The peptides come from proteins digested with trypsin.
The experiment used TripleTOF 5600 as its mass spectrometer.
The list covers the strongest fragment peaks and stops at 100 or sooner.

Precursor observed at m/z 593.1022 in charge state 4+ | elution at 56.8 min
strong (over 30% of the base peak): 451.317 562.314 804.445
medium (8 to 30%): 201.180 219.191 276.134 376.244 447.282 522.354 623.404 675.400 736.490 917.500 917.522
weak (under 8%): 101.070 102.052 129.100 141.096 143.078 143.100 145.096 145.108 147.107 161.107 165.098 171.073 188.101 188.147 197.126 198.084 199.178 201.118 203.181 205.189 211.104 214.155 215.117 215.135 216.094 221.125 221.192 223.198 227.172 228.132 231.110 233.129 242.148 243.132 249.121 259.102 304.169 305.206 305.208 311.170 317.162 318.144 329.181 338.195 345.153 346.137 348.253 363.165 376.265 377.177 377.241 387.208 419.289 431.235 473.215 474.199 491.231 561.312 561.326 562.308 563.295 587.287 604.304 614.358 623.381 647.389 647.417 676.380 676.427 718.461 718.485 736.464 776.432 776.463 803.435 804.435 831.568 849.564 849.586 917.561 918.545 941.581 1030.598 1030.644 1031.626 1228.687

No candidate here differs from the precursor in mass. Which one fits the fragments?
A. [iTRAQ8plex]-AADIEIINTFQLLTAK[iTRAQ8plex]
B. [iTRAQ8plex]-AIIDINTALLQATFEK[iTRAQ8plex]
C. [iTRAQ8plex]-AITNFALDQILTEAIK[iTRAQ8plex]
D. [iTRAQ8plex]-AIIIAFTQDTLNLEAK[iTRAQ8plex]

(A)

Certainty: 0.99
Fragment ions: 562.314 b3, 804.445 b5, 451.317 y1, 675.400 b4, 623.404 y3, 522.354 y2, 376.244 b1, 917.522 b6, 447.282 b2, 736.490 y4, 276.134 int FQ, 228.132 int IN, 1030.598 b7, 311.170 int INT-H2O, 329.181 int INT, 363.165 int NTF, 243.132 int IE, 231.110 int TF-H2O, 345.153 int NTF-H2O, 849.564 y5, 419.289 a2, 249.121 int TF, 242.148 int QL, 718.485 y4-H2O, 214.155 int QL-CO, 831.568 y5-H2O, 348.253 a1, 101.070 imm. Q, 1228.687 b9-NH3